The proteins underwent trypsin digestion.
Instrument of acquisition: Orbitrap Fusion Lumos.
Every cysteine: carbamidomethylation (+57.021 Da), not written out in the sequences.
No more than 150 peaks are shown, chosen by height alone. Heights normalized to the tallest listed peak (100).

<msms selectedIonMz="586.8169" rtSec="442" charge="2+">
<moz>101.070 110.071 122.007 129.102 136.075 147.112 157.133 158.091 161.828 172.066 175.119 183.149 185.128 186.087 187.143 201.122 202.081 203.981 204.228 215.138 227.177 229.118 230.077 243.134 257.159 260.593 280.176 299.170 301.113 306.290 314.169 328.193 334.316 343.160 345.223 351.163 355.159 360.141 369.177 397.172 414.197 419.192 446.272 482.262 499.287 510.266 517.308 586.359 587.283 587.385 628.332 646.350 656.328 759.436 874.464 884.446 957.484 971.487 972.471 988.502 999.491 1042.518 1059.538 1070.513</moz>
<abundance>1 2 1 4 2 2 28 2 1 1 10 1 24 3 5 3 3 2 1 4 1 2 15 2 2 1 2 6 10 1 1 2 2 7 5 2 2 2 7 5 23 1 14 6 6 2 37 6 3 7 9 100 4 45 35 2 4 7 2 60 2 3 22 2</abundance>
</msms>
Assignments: 157.133 a2 | 158.091 y1-17 | 175.119 y1 | 185.128 b2 | 186.087 internal-AN | 201.122 internal-DI-28 | 202.081 internal-ND-28 | 215.138 internal-IE-28 | 229.118 internal-DI | 230.077 internal-ND | 243.134 internal-IE | 257.159 y2-17 | 299.170 b3 | 301.113 internal-AND | 314.169 internal-IEA | 328.193 y3-17 | 343.160 internal-NDI | 345.223 y3 | 397.172 b4-17 | 414.197 b4 | 446.272 y4 | 517.308 y5 | 628.332 a6 | 646.350 y6 | 656.328 b6 | 759.436 y7 | 874.464 y8 | 988.502 y9 | 1042.518 y10-17 | 1059.538 y10
Best match: LANDIEATAVR, probability 0.99
Modifications: none
Share of listed intensity explained: 84%
Bond coverage: 9 of 10
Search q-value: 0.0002
Residues the ladder does not order: A9-V10